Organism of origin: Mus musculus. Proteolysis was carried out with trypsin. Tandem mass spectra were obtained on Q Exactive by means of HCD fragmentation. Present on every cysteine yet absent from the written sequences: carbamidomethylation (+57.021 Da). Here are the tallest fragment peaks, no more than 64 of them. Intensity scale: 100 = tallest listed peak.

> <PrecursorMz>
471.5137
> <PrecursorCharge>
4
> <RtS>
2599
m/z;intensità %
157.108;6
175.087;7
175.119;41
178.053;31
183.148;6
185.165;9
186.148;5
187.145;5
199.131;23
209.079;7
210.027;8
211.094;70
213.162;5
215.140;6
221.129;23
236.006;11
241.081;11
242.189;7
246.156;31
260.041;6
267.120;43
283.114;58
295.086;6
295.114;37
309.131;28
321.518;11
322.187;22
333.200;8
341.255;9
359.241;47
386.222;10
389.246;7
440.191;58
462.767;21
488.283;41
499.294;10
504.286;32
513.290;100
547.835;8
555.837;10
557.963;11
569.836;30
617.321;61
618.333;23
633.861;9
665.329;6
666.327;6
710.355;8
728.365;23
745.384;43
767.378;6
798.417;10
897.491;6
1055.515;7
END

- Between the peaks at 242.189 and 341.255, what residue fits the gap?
  The gap is 99.066, which matches valine (V), residue mass 99.068.

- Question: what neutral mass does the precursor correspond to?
  Neutral mass = 4 × (m/z − 1.00728) = 1882.026 Da.

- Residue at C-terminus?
  R (arginine).

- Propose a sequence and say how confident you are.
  {"KLVPSRDQTLQEELAR": 0.99}

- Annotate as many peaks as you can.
  513.29 -> b9^2; 617.32 -> y5; 359.24 -> y3; 745.38 -> y6; 488.28 -> y4; 175.12 -> y1; 504.29 -> b9-H2O^2; 246.16 -> y2; 569.84 -> b10^2; 462.77 -> b8^2; 341.26 -> b3; 185.17 -> int. LV-CO; 633.86 -> b11^2; 242.19 -> b2; 215.14 -> int. TL; 157.11 -> y1-H2O; 187.15 -> int. TL-CO; 213.16 -> int. LV